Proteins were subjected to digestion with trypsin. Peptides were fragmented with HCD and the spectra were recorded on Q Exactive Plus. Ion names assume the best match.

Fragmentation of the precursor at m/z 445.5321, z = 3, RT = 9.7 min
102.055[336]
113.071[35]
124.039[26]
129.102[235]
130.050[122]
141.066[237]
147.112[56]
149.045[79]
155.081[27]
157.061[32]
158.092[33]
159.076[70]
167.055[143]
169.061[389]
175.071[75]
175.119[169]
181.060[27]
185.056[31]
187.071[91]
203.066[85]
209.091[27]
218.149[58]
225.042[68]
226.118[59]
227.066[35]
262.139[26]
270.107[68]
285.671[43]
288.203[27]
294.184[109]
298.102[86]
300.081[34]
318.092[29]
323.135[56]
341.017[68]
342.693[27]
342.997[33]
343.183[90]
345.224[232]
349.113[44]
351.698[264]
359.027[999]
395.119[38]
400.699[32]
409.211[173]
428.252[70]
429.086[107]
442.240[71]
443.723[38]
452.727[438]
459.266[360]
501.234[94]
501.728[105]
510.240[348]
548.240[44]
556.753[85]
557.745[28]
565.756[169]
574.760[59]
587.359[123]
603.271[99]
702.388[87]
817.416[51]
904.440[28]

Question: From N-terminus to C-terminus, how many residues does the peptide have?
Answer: It has 12 residues.

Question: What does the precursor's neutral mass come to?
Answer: M = (m/z − 1.00728) × 3 = 1333.574 Da.

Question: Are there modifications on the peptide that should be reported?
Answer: Negative.

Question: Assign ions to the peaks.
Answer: 102.055: a1 | 158.092: y1-NH3 | 159.076: a2 | 169.061: b2-H2O | 175.071: int. DS-CO | 175.119: y1 | 185.056: int. DS-H2O | 187.071: b2 | 203.066: int. DS | 285.671: y5-NH3++ | 288.203: y2 | 294.184: y5++ | 298.102: b3-H2O | 300.081: int. DSD-H2O | 318.092: int. DSD | 342.693: y6-H2O++ | 343.183: y6-NH3++ | 345.224: y3 | 351.698: y6++ | 400.699: y7-NH3++ | 409.211: y7++ | 442.240: y4-NH3 | 443.723: y8-H2O++ | 452.727: y8++ | 459.266: y4 | 501.234: y9-H2O++ | 501.728: y9-NH3++ | 510.240: y9++ | 565.756: y10-H2O++ | 574.760: y10++ | 587.359: y5 | 603.271: y11++ | 702.388: y6 | 817.416: y7 | 904.440: y8

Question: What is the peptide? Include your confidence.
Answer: EGEDSDDKNGLR
Reliability: 99%

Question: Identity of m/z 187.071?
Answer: Peak m/z 187.071 -> b2: the first 2 residues (EG), charge 1+.